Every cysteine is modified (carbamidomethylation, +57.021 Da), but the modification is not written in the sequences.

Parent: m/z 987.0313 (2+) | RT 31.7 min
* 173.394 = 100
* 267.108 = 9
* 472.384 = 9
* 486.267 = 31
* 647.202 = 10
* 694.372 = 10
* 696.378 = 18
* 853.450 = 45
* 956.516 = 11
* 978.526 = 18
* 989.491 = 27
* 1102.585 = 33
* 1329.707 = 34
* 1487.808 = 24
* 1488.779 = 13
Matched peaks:
mz,ion
486.267,y5
694.372,y7 +HA
989.491,y10 +SAH
1102.585,y11 +L
1329.707,y14 +GAV
1487.808,b16
978.526,parent-NH3^2+
Call: GVLSSSLGAVLSAHHAPGNAK
Reliability: good
Mods: none | Molecular formula: C85H141N27O27 | Share of listed intensity explained: 45% | Bonds covered: 5 of 20 | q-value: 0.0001 | Measured neutral mass: 1972.048 Da | Order not shown by the fragments: G1-L7, G8-V10, S12-H14, H15-A16, P17-K21

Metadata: Taxon: Ferrimicrobium acidiphilum DSM 19497. Sample conditions: run type: fraction series; strain: DSM 19497; material: cells; fraction: basic reverse phase fraction 06. Proteins were cut into peptides with trypsin. Tandem mass spectra were obtained on Orbitrap Fusion by means of HCD fragmentation.